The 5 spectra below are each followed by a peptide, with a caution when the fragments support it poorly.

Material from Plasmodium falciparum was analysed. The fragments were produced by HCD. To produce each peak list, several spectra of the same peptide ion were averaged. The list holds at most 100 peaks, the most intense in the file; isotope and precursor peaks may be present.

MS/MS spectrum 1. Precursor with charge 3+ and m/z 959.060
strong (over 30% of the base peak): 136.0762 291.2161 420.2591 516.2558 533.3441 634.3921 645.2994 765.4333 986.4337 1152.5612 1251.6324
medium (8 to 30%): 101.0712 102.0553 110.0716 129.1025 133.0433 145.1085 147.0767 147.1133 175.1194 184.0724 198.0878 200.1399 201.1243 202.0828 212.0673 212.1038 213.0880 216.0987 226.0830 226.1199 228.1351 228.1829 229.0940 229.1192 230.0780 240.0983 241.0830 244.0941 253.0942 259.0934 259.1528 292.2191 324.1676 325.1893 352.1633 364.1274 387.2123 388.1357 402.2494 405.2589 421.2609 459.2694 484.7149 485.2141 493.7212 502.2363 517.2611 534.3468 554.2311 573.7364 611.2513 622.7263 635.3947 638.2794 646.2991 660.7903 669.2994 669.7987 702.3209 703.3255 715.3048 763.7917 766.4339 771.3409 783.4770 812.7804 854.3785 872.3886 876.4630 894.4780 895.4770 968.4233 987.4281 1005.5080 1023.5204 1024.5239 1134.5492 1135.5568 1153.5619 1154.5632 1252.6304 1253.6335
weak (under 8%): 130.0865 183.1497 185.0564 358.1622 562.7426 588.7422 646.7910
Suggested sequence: [+144.1021]-NQEEGS[+79.9663]TNC[+57.0215]S[+79.9663]NVVEEEMTLEK[+144.1021] (85%); [+144.1021]-NQEEGST[+79.9663]NC[+57.0215]S[+79.9663]NVVEEEMTLEK[+144.1021] (15%)
Positional isomers that this scan does not fully resolve.
Theoretical neutral mass: 2874.1581 Da | Share of listed intensity explained: 65% | Stretches of unproven order: S6-V12
Fragment annotation (first sequence): y1 at 291.2161, y2 at 420.2591, y3 at 533.3441, y4 at 634.3921, y5 at 765.4333, y6 at 894.4780, y7 at 1023.5204, y8 at 1152.5612, y9 at 1251.6324, b1 at 259.1528, b2 at 387.2123, b3 at 516.2558, b4 at 645.2994, b5 at 702.3209, y2-H2O at 402.2494, y6-H2O at 876.4630, y7-H2O at 1005.5080, y8-H2O at 1134.5492, b6-H3PO4 at 771.3409, b7-H3PO4 at 872.3886, b8-H3PO4 at 986.4337, TN-H2O internal at 198.0878, VE-CO internal at 201.1243, TN internal at 216.0987, VE internal at 229.1192, EE-H2O internal at 241.0830, EE internal at 259.0934, VEE internal at 358.1622, EEE internal at 388.1357, Imm-Q at 101.0712, Imm-E at 102.0553, Imm-C(cam) at 133.0433, intact tag at 145.1085, y1 iso1 at 292.2191, y2 iso1 at 421.2609, b3 iso1 at 517.2611, y3 iso1 at 534.3468, y4 iso1 at 635.3947, b4 iso1 at 646.2991, b5 iso1 at 703.3255, y5 iso1 at 766.4339, y6 iso1 at 895.4770, b8-H3PO4 iso1 at 987.4281, y7 iso1 at 1024.5239, y8-H2O iso1 at 1135.5568, y8 iso1 at 1153.5619, y8 iso2 at 1154.5632, y9 iso1 at 1252.6304, y9 iso2 at 1253.6335

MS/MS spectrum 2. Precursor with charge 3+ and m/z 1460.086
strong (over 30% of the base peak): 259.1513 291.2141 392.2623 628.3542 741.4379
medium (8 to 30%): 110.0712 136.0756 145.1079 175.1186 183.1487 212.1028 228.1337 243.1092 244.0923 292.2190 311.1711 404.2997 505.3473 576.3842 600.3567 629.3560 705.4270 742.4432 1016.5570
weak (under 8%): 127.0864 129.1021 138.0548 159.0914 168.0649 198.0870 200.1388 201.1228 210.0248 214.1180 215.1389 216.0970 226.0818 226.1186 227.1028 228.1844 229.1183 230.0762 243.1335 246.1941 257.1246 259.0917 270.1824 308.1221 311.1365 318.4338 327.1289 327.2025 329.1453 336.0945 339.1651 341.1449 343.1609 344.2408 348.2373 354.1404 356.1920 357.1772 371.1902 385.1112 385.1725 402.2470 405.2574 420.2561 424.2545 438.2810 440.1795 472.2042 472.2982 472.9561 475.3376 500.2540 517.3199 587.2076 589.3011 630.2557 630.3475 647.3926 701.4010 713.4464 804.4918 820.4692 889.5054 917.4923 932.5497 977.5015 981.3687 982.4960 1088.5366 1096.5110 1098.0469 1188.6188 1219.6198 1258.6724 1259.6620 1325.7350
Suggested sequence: [+144.1021]-NIQQIFQQNILENDVLNQETEEEMEK[+144.1021]QVEAITK[+144.1021] (90%)
Theoretical neutral mass: 4377.2375 Da | Share of listed intensity explained: 65% | Stretches of unproven order: I2-Q4, F6-Q7, Q8-N9, I10-K26
Fragment annotation: y1 at 291.2141, y2 at 392.2623, y3 at 505.3473, y4 at 576.3842, y5 at 705.4270, y6 at 804.4918, y7 at 932.5497, b1 at 259.1513, b4 at 628.3542, b5 at 741.4379, b7 at 1016.5570, b9 at 1258.6724, y19-H2O²⁺ at 1259.6620, a2 at 344.2408, a3 at 472.2982, a4 at 600.3567, a5 at 713.4464, NI-CO internal at 200.1388, VE-CO internal at 201.1228, IT internal at 215.1389, EN-CO internal at 216.0970, EN-H2O internal at 226.0818, NI internal at 228.1337, VE internal at 229.1183, ND internal at 230.0762, QN internal at 243.1092, LE internal at 243.1335, EN internal at 244.0923, QQ internal at 257.1246, EE internal at 259.0917, VLN internal at 327.2025, NDV internal at 329.1453, LEN-H2O internal at 339.1651, QNI internal at 356.1920, LEN internal at 357.1772, EK[+144.1021] internal at 402.2470, LEND internal at 472.2042, intact tag at 145.1079, y1 iso1 at 292.2190, b4 iso1 at 629.3560, b5 iso1 at 742.4432

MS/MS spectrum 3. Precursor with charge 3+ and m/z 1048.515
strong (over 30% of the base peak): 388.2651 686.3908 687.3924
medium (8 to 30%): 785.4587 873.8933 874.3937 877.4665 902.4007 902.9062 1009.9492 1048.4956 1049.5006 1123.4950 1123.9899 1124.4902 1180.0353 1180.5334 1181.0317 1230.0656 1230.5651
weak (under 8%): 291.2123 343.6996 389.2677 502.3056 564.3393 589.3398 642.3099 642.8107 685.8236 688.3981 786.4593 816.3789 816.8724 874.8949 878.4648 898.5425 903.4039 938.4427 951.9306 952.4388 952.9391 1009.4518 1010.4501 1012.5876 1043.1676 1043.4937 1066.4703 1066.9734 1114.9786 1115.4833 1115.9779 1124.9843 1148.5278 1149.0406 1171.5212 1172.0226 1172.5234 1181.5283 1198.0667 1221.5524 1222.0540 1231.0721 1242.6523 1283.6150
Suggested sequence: [+144.1021]-M[+15.9949]K[+144.1021]PTDGSFDSFNDGVDNNLVPSNPK[+144.1021] (99%)
Theoretical neutral mass: 3142.5243 Da | Share of listed intensity explained: 86% | Stretches of unproven order: M1-K2, P3-D5, G6-D9, F11-N12
Fragment annotation: y1 at 291.2123, y2 at 388.2651, y3 at 502.3056, y4 at 589.3398, y5 at 686.3908, y5²⁺ at 343.6996, y6 at 785.4587, y7 at 898.5425, y8 at 1012.5876, b2 at 564.3393, b5 at 877.4665, b9 at 1283.6150, b9²⁺ at 642.3099, b10²⁺ at 685.8236, b12²⁺ at 816.3789, b13²⁺ at 873.8933, b14²⁺ at 902.4007, b15²⁺ at 951.9306, b16²⁺ at 1009.4518, b17²⁺ at 1066.4703, b18²⁺ at 1123.4950, b19²⁺ at 1180.0353, b18-NH3²⁺ at 1114.9786, b19-NH3²⁺ at 1171.5212, precursor³⁺ at 1048.4956, y2 iso1 at 389.2677, b9²⁺ iso1 at 642.8107, y5 iso1 at 687.3924, y5 iso2 at 688.3981, y6 iso1 at 786.4593, b12²⁺ iso1 at 816.8724, b13²⁺ iso1 at 874.3937, b13²⁺ iso2 at 874.8949, b5 iso1 at 878.4648, b14²⁺ iso1 at 902.9062, b14²⁺ iso2 at 903.4039, b15²⁺ iso1 at 952.4388, b15²⁺ iso2 at 952.9391, b16²⁺ iso1 at 1009.9492, b16²⁺ iso2 at 1010.4501, b17²⁺ iso1 at 1066.9734, b18-NH3²⁺ iso1 at 1115.4833, b18-NH3²⁺ iso2 at 1115.9779, b18²⁺ iso1 at 1123.9899, b18²⁺ iso2 at 1124.4902, b18²⁺ iso3 at 1124.9843, b19-NH3²⁺ iso1 at 1172.0226, b19-NH3²⁺ iso2 at 1172.5234, b19²⁺ iso1 at 1180.5334, b19²⁺ iso2 at 1181.0317, b19²⁺ iso3 at 1181.5283

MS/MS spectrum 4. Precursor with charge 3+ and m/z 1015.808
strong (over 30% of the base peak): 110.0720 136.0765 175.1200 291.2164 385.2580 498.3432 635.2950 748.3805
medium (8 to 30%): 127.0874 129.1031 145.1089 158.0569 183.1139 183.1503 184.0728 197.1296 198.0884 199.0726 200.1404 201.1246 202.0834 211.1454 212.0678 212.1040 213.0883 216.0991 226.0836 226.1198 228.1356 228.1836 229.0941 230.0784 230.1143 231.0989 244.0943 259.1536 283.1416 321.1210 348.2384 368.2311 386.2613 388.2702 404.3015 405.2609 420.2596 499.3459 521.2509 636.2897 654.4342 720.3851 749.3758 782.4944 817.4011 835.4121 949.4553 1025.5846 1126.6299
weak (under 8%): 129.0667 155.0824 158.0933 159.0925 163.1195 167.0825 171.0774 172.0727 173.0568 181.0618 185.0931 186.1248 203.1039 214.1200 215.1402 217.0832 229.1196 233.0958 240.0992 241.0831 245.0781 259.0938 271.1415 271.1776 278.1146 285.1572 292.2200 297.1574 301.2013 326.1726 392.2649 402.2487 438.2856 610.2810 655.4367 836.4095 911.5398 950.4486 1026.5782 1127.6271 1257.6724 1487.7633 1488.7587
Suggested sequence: [+144.1021]-NFDNLSNS[+79.9663]NSQITEMTNEQGVIPLR (70%); [+144.1021]-NFDNLSNSNS[+79.9663]QITEMTNEQGVIPLR (25%)
Positional isomers that this scan does not fully resolve.
Fragment annotation (first sequence): y1 at 175.1200, y3 at 385.2580, y4 at 498.3432, y6 at 654.4342, y7 at 782.4944, y8 at 911.5398, y9 at 1025.5846, y10 at 1126.6299, y11 at 1257.6724, y13 at 1487.7633, b1 at 259.1536, b3 at 521.2509, b4 at 635.2950, b5 at 748.3805, b6 at 835.4121, b7 at 949.4553, y1-NH3 at 158.0933, y2-NH3 at 271.1776, y3-NH3 at 368.2311, b6-H2O at 817.4011, a5 at 720.3851, QGV internal at 285.1572, intact tag at 145.1089, y3 iso1 at 386.2613, y4 iso1 at 499.3459, b4 iso1 at 636.2897, y6 iso1 at 655.4367, b5 iso1 at 749.3758, b6 iso1 at 836.4095, b7 iso1 at 950.4486, y9 iso1 at 1026.5782, y10 iso1 at 1127.6271, y13 iso1 at 1488.7587

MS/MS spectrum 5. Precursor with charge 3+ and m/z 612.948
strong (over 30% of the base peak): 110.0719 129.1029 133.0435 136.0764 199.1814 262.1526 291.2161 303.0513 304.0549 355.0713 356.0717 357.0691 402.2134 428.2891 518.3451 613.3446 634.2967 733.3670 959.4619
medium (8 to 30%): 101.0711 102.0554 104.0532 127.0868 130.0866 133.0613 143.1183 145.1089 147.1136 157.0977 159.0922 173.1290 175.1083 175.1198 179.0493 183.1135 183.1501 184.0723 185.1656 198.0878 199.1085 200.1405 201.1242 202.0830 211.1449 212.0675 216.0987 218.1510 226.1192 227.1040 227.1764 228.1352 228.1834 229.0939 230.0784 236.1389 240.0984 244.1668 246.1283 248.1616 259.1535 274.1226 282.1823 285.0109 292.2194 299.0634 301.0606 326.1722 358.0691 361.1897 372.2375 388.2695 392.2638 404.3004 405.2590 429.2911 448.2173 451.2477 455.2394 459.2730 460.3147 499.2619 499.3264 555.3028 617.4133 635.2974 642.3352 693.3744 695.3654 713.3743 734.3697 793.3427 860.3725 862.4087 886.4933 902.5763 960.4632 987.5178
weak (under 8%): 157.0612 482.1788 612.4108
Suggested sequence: [+144.1021]-STS[+79.9663]PPPSPEVWADSR (60%); [+144.1021]-ST[+79.9663]SPPPSPEVWADSR (20%); [+144.1021]-STSPPPS[+79.9663]PEVWADSR (10%); [+144.1021]-S[+79.9663]TSPPPSPEVWADSR (10%)
Positional isomers that this scan does not fully resolve.
Fragment annotation (first sequence): y1 at 175.1198, y2 at 262.1526, y4 at 448.2173, y5 at 634.2967, y6 at 733.3670, y7 at 862.4087, y8 at 959.4619, y4-NH3²⁺ at 216.0987, b3-H3PO4 at 402.2134, b3-H2O at 482.1788, b4-H3PO4 at 499.2619, b6-H3PO4 at 693.3744, b7-H2O at 860.3725, Imm-E at 102.0554, Imm-W at 159.0922, intact tag at 145.1089, y5 iso1 at 635.2974, y6 iso1 at 734.3697, y8 iso1 at 960.4632